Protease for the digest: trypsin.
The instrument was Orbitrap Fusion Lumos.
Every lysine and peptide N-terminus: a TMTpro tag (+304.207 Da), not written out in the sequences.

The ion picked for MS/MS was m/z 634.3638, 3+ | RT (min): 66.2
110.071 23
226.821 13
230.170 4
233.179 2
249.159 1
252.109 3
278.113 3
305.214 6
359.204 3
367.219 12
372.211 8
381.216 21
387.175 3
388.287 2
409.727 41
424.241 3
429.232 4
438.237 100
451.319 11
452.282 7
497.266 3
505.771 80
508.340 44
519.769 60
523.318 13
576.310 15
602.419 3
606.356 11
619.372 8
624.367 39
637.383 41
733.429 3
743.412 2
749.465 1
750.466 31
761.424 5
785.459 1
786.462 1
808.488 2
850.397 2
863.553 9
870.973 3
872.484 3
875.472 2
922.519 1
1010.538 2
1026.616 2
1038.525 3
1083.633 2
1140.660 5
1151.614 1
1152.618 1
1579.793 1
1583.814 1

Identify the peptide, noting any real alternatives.
FATHGGYLLQ(+0.98)GK [confident]

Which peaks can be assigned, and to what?
y1 +K (451.32) | y2 +G (508.34) | y3 +Q(+0.98) (637.38) | y4 +L (750.47) | y5 +L (863.55) | y6 +Y (1026.62) | y7 +G (1083.63) | y8 +G (1140.66) | b1 +F (452.28) | b2 +A (523.32) | b3 +T (624.37) | b4 +H (761.42) | b4++ (381.22) | b5++ +G (409.73) | b6 +G (875.47) | b6++ (438.24) | b7 +Y (1038.53) | b7++ (519.77) | b8 +L (1151.61) | b8++ (576.31) | y3-H2O (619.37) | b3-H2O (606.36) | b4-H2O (743.41) | b4-H2O++ (372.21) | b6-H2O++ (429.23) | a4 (733.43) | a7 (1010.54) | int(HGG) (252.11) | int(GGY) (278.11) | imm H (110.07) | whole tag (305.21) | b8 13C (1152.62)

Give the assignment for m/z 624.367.
The peak at m/z 624.367 is assigned to b3, which represents the first 3 residues (FAT), charge 1+.